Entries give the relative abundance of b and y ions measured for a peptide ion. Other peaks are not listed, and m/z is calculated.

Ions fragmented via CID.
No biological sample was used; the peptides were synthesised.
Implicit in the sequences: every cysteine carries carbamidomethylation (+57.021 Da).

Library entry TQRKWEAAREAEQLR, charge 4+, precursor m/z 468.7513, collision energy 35
(175.1190, 40) y1|(193.6110, 1) b3++|(230.1135, 23) b2|(257.6584, 32) b4++|(273.1557, 1) y4++|(277.1487, 111) b6+++|(288.2030, 41) y2|(300.8277, 2) b7+++|(324.5068, 14) b8+++|(324.8456, 17) y8+++|
(348.5246, 5) y9+++|(350.6981, 235) b5++|(373.1956, 4) y6++|(376.5405, 44) b9+++|(386.2146, 32) b3|(391.5388, 11) y10+++|(415.2194, 98) b6++|(416.2616, 121) y3|(419.5547, 202) b10+++|(443.2337, 62) b11+++|
(451.2462, 160) y7++|(453.5652, 91) y11+++|(486.7647, 178) y8++|(496.2635, 43) y12+++|(514.3096, 269) b4|(522.2833, 685) y9++|(528.9341, 119) b13+++|(545.3042, 64) y4|(548.2972, 464) y13+++|(564.3071, 5) b9++|
(586.8046, 999) y10++|(590.9835, 333) y14+++|(616.3413, 46) y5|(679.8442, 330) y11++|(700.3889, 15) b5|(728.8682, 39) b12++|(743.8917, 19) y12++|(745.3839, 32) y6|(792.8975, 36) b13++|(829.4315, 4) b6|
(900.4686, 2) b7|(901.4850, 1) y7|(971.5057, 2) b8

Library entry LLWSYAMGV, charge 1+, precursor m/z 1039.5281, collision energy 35
(306.1482, 10) y3|(377.1853, 12) y4|(413.2547, 14) b3|(500.2867, 25) b4|(540.2487, 58) y5|(627.2807, 76) y6|(663.3501, 118) b5|(734.3872, 633) b6|(813.3600, 194) y7|(865.4277, 999) b7|
(922.4492, 450) b8|(926.4440, 6) y8

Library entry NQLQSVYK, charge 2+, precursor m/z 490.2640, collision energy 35
(147.1128, 27) y1|(243.1088, 397) b2|(248.6419, 1) y4++|(310.1761, 128) y2|(356.1928, 201) b3|(369.2133, 9) y6++|(409.2445, 30) y3|(433.2425, 55) y7++|(484.2514, 19) b4|(496.2766, 172) y4|
(571.2834, 15) b5|(624.3351, 376) y5|(670.3519, 23) b6|(737.4192, 999) y6|(833.4152, 43) b7|(865.4778, 5) y7

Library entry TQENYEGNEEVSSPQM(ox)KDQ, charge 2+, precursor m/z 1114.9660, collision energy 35
(359.1561, 13) b3|(390.1983, 36) y3|(473.1991, 55) b4|(518.2424, 19) y9++|(537.2337, 66) y4|(582.7637, 3) y10++|(636.2624, 56) b5|(647.2850, 17) y11++|(665.2923, 18) y5|(704.3065, 11) y12++|
(762.3451, 795) y6|(765.3050, 68) b6|(797.3385, 12) y14++|(822.3264, 14) b7|(849.3771, 476) y7|(878.8702, 22) y15++|(935.8916, 52) y16++|(936.3694, 999) b8|(936.4091, 999) y8|(984.4180, 10) b17++|
(1000.4129, 119) y17++|(1035.4775, 276) y9|(1041.9315, 429) b18++|(1064.4423, 36) y18++|(1065.4120, 119) b9|(1164.5201, 162) y10|(1194.4546, 93) b10|(1293.5229, 434) b11|(1293.5627, 434) y11|(1380.5551, 147) b12|
(1407.6056, 67) y12|(1464.6271, 333) y13|(1467.5870, 234) b13|(1564.6398, 3) b14|(1593.6697, 146) y14|(1692.6984, 32) b15|(1756.7330, 60) y15|(1839.7338, 30) b16|(1870.7760, 43) y16|(1967.8287, 4) b17

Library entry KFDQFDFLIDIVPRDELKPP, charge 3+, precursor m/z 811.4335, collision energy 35
(227.6548, 1) y4++|(276.1707, 5) b2|(292.1761, 2) y5++|(341.2183, 6) y3|(391.1794, 18) b6++|(391.1976, 18) b3|(454.3024, 12) y4|(464.7136, 7) b7++|(476.2665, 3) y8++|(519.2562, 4) b4|
(521.2556, 4) b8++|(577.7977, 14) b9++|(582.3428, 24) y10++|(583.3450, 22) y5|(635.3112, 30) b10++|(666.3246, 24) b5|(696.3983, 55) y12++|(698.3719, 68) y6|(741.3874, 56) b12++|(781.3515, 103) b6|
(789.9138, 92) b13++|(826.4745, 47) y14++|(854.4730, 7) y7|(925.4778, 37) b15++|(928.4199, 22) b7|(951.5258, 77) y8|(957.5222, 30) y16++|(989.9991, 45) b16++|(1021.5515, 30) y17++|(1041.5040, 31) b8|
(1046.5411, 82) b17++|(1050.5942, 16) y9|(1079.0649, 20) y18++|(1110.5886, 999) b18++|(1152.5991, 58) y19++|(1154.5880, 18) b9|(1159.1150, 41) b19++|(1163.6783, 12) y10|(1269.6150, 47) b10|(1278.7052, 3) y11|
(1382.6991, 12) b11|(1481.7675, 45) b12|(1849.9484, 1) b15|(1978.9908, 2) b16

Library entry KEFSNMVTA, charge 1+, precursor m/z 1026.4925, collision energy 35
(405.2133, 28) b3|(421.2115, 2) y4|(492.2453, 22) b4|(535.2545, 4) y5|(606.2882, 47) b5|(622.2865, 5) y6|(737.3287, 205) b6|(769.3549, 21) y7|(836.3971, 999) b7|(898.3975, 24) y8|
(937.4448, 507) b8

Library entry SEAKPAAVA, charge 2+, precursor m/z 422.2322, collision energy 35
(189.1234, 117) y2|(217.0819, 137) b2|(257.1370, 1) b5++|(260.1605, 4) y3|(288.1190, 28) b3|(314.1949, 1) y7++|(328.1741, 22) b7++|(331.1976, 1) y4|(377.7083, 999) b8++|(416.2140, 12) b4|
(428.2504, 14) y5|(513.2667, 1) b5|(556.3453, 31) y6|(584.3038, 12) b6|(627.3824, 308) y7|(655.3409, 330) b7|(754.4094, 150) b8|(756.4250, 1) y8

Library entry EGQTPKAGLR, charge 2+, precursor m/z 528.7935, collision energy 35
(175.1190, 55) y1|(187.0713, 10) b2|(272.6819, 11) y5++|(288.2030, 17) y2|(315.1299, 70) b3|(321.1663, 61) b6++|(321.2083, 61) y6++|(345.2245, 117) y3|(371.7321, 90) y7++|(385.1956, 43) b8++|
(416.1776, 268) b4|(416.2616, 268) y4|(435.7614, 123) y8++|(441.7376, 1) b9++|(464.2722, 957) y9++|(513.2303, 13) b5|(544.3566, 35) y5|(641.3253, 999) b6|(641.4093, 999) y6|(712.3624, 17) b7|
(742.4570, 316) y7|(769.3839, 4) b8|(870.5156, 12) y8|(882.4680, 61) b9|(927.5370, 8) y9

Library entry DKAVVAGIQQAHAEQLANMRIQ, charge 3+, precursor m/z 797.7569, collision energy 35
(244.1292, 24) b2|(257.1552, 6) b5++|(260.1605, 13) y2|(315.1663, 44) b3|(321.1845, 3) b7++|(331.1761, 4) y5++|(414.2347, 104) b4|(416.2616, 42) y3|(423.2367, 11) y7++|(487.2660, 7) y8++|
(513.3031, 103) b5|(541.3036, 10) b11++|(547.3021, 40) y4|(551.7873, 8) y9++|(584.3402, 101) b6|(587.3058, 16) y10++|(609.8331, 55) b12++|(641.3617, 39) b7|(645.3517, 34) b13++|(655.8353, 54) y11++|
(661.3450, 110) y5|(691.3539, 42) y12++|(709.8730, 105) b14++|(732.3821, 168) y6|(754.4457, 109) b8|(755.3832, 70) y13++|(773.9023, 111) b15++|(819.4125, 72) y14++|(830.4443, 113) b16++|(845.4662, 71) y7|
(865.9628, 69) b17++|(875.9545, 69) y15++|(882.5043, 20) b9|(904.4652, 651) y16++|(922.9843, 30) b18++|(939.9838, 452) y17++|(973.5248, 91) y8|(988.5046, 51) b19++|(989.5180, 999) y18++|(1010.5629, 25) b10|
(1039.0522, 274) y19++|(1066.5551, 107) b20++|(1074.5708, 702) y20++|(1081.6000, 41) b11|(1102.5674, 78) y9|(1123.0972, 105) b21++|(1138.6183, 9) y21++|(1173.6045, 86) y10|(1218.6589, 16) b12|(1289.6960, 2) b13|
(1310.6633, 33) y11|(1381.7004, 19) y12|(1418.7386, 2) b14|(1509.7590, 11) y13|(1637.8176, 2) y14|(1659.8813, 1) b16|(1807.9232, 1) y16

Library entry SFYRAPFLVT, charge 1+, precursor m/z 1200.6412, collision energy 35
(398.1711, 8) b3|(479.2864, 2) y4|(554.2722, 280) b4|(576.3392, 46) y5|(625.3093, 137) b5|(647.3763, 19) y6|(722.3621, 4) b6|(803.4774, 30) y7|(869.4304, 56) b7|(966.5407, 86) y8|
(982.5145, 286) b8|(1081.5829, 999) b9|(1113.6091, 12) y9

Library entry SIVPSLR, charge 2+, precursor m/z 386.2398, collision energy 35
(175.1190, 10) y1|(201.1234, 463) b2|(236.6475, 17) y4++|(286.1818, 309) y5++|(288.2030, 4) y2|(300.1918, 609) b3|(342.7238, 4) y6++|(375.2350, 10) y3|(397.2445, 6) b4|(472.2878, 999) y4|
(484.2766, 1) b5|(571.3562, 810) y5|(597.3607, 2) b6

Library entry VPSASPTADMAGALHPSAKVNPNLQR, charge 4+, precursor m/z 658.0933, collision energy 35
(197.1284, 32) b2|(284.1605, 31) b3|(303.1775, 20) y2|(314.1823, 63) y5++|(323.5261, 4) y8+++|(347.2051, 16) y9+++|(355.1976, 63) b4|(371.2037, 36) y6++|(376.2158, 15) y10+++|(408.5667, 10) y11+++|
(416.2616, 39) y3|(420.7379, 8) y7++|(442.2296, 125) b5|(454.2530, 132) y12+++|(491.9477, 19) y13+++|(515.6267, 51) y14+++|(520.3040, 37) y9++|(530.3045, 57) y4|(534.6339, 100) y15+++|(563.8200, 145) y10++|
(597.3016, 86) b19+++|(601.9930, 239) y17+++|(612.3464, 888) y11++|(627.3573, 339) y5|(630.3243, 126) b20+++|(640.3301, 456) b7|(640.3354, 456) y18+++|(668.3387, 37) b21+++|(680.8759, 245) y12++|(697.6970, 37) y20+++|
(700.6896, 34) b22+++|(703.8403, 67) b15++|(711.3672, 37) b8|(737.4178, 163) y13++|(738.7039, 50) b23+++|(741.4002, 120) y6|(752.3666, 78) b16++|(759.0586, 999) y22+++|(782.7376, 156) y23+++|(801.4471, 239) y15++|
(811.7483, 456) y24+++|(819.0848, 28) b25+++|(826.3941, 158) b9|(831.4012, 69) b18++|(836.9657, 275) y16++|(840.4686, 80) y7|(844.0992, 168) y25+++|(895.4487, 110) b19++|(902.4860, 124) y17++|(944.9829, 42) b20++|
(957.4346, 62) b10|(959.9995, 84) y18++|(968.5636, 12) y8|(995.5180, 85) y19++|(1002.0044, 15) b21++|(1028.4717, 15) b11|(1039.6007, 18) y9|(1046.0419, 17) y20++|(1050.5308, 4) b22++|(1085.4932, 55) b12|
(1094.5682, 131) y21++|(1126.6327, 30) y10|(1138.0842, 16) y22++|(1156.5303, 40) b13|(1173.6028, 16) y23++|(1223.6855, 15) y11|(1269.6144, 38) b14|(1406.6732, 2) b15